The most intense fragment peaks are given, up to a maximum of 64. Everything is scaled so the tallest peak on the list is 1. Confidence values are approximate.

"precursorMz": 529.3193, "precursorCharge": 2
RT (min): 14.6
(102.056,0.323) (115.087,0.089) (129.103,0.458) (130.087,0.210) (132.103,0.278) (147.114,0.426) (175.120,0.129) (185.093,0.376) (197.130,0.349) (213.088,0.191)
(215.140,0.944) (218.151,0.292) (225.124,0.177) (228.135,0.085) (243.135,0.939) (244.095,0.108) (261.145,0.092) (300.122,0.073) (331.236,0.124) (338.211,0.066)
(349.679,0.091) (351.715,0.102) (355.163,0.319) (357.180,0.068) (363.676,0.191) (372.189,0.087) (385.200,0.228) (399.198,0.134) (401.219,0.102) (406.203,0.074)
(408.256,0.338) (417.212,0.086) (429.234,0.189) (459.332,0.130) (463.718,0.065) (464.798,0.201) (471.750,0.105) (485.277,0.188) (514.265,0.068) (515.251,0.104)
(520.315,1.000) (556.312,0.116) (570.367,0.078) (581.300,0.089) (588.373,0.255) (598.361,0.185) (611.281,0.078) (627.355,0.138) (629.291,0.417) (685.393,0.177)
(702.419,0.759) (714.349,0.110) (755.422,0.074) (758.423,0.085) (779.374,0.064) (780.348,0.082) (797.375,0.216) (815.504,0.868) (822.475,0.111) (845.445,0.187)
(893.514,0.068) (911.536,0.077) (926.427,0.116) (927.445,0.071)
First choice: ELLNEKIAK (confidence 0.99)
Mods: none | Precursor mass error: +5.8 ppm | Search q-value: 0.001 | Source protein: Elongation factor Ts (tsf, A0A1M6B2X9) | Protein positions: 173-181 | Termini: one end was not made by the enzyme
Peak identities: 102.06 (a1) | 129.10 (y1-H2O) | 130.09 (y1-NH3) | 147.11 (y1) | 215.14 (a2) | 218.15 (y2) | 225.12 (b2-H2O) | 228.14 (int(LN)) | 243.14 (b2) | 244.10 (int(NE)) | 331.24 (y3) | 338.21 (b3-H2O) | 351.72 (y6(2+)) | 357.18 (int(LNE)) | 372.19 (int(NEK)) | 408.26 (y7(2+)) | 459.33 (y4) | 464.80 (y8(2+)) | 485.28 (int(LNEK)) | 520.32 (precursor-H2O(2+)) | 570.37 (y5-H2O) | 581.30 (b5-H2O) | 588.37 (y5) | 685.39 (y6-NH3) | 702.42 (y6) | 815.50 (y7) | 822.48 (b7-H2O) | 893.51 (b8-H2O)

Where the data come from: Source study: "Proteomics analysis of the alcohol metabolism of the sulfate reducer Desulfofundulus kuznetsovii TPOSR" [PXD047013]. Organism: Desulfofundulus sp. TPOSR. Conditions of this sample: strain: TPOSR (DSM 110707); genome: GCF_011393055.1; material: cells; treatment: methanol (20 mM) as electron donor; time: mid-exponential phase. Peptides were produced with trypsin as the protease. MS instrument: Orbitrap Exploris 480 | fragmentation: HCD.